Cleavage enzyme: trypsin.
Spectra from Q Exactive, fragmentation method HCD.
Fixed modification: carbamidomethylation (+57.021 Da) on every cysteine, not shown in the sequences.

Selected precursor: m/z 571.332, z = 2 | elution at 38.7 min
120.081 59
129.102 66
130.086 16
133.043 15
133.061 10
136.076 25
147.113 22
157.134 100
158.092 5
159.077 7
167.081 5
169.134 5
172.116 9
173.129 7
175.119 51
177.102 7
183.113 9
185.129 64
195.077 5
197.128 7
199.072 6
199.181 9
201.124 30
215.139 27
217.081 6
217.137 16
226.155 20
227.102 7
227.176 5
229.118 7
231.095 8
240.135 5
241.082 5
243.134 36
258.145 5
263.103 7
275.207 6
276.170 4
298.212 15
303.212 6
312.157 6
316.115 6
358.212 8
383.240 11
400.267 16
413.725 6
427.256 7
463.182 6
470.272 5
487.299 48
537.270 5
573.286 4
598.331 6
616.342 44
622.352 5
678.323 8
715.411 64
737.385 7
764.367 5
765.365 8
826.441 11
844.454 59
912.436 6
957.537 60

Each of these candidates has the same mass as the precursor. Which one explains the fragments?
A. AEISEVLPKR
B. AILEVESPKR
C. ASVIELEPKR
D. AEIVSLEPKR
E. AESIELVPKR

Answer: B
Compare the matched b and y ions: 3 for A, 12 for B, 5 for C, 3 for D and 3 for E.

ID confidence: very high
Ion assignments: 175.12 = y1; 303.21 = y2; 400.27 = y3; 487.30 = y4; 616.34 = y5; 715.41 = y6; 358.21 = y6++; 844.45 = y7; 957.54 = y8; 185.13 = b2; 298.21 = b3; 427.26 = b4; 158.09 = y1-NH3; 383.24 = y3-NH3; 470.27 = y4-NH3; 598.33 = y5-H2O; 826.44 = y7-H2O; 413.73 = y7-H2O++; 157.13 = a2; 199.07 = int(ES-H2O); 199.18 = int(IL-CO); 201.12 = int(EV-CO); 215.14 = int(LE-CO); 217.08 = int(ES); 226.16 = int(PK); 227.18 = int(IL); 229.12 = int(EV); 243.13 = int(LE)